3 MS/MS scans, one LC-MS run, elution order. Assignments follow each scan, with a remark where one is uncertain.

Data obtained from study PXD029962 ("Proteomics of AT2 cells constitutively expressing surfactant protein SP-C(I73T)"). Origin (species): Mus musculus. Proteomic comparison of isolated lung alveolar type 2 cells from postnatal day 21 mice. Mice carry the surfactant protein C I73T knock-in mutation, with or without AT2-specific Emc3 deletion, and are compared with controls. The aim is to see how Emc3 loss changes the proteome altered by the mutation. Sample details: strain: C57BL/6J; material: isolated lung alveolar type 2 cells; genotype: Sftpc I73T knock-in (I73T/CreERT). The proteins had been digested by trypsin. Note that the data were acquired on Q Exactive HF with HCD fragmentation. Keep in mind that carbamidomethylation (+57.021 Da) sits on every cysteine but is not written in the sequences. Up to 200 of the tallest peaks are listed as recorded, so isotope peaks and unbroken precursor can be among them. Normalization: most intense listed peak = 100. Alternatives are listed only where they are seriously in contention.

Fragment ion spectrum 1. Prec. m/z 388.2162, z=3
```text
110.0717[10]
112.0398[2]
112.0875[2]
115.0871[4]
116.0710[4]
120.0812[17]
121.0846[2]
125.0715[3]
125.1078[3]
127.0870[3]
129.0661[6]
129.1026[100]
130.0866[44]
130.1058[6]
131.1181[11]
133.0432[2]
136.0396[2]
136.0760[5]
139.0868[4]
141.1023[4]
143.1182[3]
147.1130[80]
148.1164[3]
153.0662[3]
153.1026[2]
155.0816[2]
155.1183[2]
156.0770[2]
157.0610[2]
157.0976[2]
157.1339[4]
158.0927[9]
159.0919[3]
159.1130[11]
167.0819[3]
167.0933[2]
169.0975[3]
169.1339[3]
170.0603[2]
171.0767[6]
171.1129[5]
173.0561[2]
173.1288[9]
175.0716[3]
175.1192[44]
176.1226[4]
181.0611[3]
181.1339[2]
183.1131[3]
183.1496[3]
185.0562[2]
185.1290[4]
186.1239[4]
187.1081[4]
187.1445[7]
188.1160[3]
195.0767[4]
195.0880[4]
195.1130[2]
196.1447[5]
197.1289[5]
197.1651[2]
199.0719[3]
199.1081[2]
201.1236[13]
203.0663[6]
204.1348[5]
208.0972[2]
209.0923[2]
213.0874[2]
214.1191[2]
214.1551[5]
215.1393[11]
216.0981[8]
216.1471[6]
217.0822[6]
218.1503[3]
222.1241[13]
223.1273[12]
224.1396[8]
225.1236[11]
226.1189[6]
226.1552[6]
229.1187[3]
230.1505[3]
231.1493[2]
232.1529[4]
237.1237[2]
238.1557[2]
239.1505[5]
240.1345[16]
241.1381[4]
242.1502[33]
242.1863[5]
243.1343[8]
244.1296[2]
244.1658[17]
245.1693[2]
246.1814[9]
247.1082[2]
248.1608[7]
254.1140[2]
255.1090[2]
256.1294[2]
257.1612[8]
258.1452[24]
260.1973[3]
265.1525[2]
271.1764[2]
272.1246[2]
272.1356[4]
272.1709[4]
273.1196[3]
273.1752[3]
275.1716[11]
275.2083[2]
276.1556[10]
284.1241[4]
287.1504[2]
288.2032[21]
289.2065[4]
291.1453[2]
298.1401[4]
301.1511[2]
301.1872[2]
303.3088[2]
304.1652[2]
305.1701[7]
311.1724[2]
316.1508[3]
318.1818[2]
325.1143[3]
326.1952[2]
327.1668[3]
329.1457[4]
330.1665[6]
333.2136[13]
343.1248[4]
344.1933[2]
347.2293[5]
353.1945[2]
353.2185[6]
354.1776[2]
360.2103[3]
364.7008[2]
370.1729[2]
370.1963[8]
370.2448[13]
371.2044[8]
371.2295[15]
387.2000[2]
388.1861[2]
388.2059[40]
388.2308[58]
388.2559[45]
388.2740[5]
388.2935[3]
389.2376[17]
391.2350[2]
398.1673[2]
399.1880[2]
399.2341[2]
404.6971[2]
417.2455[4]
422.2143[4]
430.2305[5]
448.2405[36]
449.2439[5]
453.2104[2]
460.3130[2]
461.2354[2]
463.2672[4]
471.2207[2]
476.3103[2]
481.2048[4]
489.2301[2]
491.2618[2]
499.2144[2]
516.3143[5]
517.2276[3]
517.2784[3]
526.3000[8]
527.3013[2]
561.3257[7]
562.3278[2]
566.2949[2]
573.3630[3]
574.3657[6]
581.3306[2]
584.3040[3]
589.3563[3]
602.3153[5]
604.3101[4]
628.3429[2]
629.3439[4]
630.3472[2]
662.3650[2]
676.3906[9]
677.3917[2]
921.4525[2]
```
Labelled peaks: 147.1130 y1, 246.1814 y2, 333.2136 y3, 448.2405 y4, 561.3257 y5, 921.4525 y9, 461.2354 y9++, 242.1863 b2, 602.3153 b6, 129.1026 y1-H2O, 130.0866 y1-NH3, 430.2305 y4-H2O, 199.1081 b4-NH3++, 584.3040 b6-H2O, 298.1401 IDS-H2O internal, 301.1511 KDG internal, 316.1508 IDS internal, 330.1665 TID internal, 388.1861 KDGS internal, 130.1058 y1-H2O 13C, 148.1164 y1 13C, 449.2439 y4 13C, 562.3278 y5 13C
Peptide: IKDGSTIDSVK - 95%

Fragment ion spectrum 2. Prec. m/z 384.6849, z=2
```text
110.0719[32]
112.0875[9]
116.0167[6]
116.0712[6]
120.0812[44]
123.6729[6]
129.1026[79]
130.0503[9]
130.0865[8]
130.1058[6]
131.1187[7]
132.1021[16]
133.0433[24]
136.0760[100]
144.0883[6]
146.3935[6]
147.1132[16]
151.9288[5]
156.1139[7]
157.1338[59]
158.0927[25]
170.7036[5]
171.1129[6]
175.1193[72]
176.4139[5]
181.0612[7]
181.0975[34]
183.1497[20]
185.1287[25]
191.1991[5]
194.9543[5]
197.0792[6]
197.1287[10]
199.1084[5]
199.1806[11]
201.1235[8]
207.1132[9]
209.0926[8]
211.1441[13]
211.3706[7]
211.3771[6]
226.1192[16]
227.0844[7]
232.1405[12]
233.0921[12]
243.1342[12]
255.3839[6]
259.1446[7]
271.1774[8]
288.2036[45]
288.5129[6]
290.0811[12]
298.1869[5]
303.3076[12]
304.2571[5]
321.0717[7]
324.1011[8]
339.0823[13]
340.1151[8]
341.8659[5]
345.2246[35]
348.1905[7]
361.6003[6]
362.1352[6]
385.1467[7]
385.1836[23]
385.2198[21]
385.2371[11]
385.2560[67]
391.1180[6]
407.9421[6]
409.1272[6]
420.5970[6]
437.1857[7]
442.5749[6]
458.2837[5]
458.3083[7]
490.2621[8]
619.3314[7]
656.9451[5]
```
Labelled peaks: no assignments
Peptide: no peptide assigned

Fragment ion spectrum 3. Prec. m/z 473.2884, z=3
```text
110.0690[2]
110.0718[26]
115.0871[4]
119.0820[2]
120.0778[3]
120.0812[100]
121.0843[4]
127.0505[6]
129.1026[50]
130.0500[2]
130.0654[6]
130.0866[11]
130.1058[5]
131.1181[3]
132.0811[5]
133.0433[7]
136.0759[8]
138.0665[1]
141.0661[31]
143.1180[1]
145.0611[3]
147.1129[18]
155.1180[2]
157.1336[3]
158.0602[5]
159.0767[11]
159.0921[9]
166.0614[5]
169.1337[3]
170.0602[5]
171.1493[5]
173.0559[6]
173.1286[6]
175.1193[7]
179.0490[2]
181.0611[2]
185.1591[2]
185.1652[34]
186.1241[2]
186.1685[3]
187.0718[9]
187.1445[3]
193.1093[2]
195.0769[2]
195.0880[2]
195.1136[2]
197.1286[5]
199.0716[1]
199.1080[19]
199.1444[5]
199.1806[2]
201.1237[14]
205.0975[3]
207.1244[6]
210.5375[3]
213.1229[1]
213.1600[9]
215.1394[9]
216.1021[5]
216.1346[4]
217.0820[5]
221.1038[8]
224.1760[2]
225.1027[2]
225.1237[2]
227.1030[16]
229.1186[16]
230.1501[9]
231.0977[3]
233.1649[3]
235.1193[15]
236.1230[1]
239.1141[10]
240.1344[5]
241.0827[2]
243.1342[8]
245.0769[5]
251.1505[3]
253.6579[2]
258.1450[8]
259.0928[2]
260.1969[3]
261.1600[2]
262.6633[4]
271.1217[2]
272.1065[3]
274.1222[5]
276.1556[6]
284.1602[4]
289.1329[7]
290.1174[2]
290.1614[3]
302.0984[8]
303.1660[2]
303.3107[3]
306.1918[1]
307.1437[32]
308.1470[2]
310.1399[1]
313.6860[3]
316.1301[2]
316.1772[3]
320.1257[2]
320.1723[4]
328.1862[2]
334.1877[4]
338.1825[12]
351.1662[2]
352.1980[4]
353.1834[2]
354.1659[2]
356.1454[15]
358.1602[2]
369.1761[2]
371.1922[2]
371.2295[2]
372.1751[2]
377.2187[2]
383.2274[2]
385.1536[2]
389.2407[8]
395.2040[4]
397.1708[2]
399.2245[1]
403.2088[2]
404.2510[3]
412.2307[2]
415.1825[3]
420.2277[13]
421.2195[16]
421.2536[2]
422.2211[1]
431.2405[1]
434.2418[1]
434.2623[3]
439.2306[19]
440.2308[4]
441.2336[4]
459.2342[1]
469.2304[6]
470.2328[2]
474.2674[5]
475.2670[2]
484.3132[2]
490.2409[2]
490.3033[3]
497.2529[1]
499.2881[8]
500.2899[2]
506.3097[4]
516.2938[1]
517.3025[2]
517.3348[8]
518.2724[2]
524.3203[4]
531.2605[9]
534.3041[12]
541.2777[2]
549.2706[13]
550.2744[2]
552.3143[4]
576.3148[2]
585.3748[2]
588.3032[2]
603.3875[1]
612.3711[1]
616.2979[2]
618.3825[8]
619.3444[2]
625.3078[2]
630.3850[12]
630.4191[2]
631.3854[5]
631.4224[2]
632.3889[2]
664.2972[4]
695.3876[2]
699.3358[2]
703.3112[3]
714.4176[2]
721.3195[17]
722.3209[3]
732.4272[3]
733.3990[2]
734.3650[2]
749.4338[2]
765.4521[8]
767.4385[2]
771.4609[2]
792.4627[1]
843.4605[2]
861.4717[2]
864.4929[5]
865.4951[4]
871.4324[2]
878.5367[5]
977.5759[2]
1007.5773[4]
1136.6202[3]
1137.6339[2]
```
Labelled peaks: no assignments
Peptide: no peptide assigned
Several fragments fit a peptide of similar m/z: SLHTLFGDELCK/3 at m/z 473.90, with 147.1129 y1, 201.1237 b2, 307.1437 y2, 338.1825 b3, 420.2277 y3, 439.2306 b4, 549.2706 y4, 552.3143 b5, 664.2972 y5, 721.3195 y6, 871.4324 b8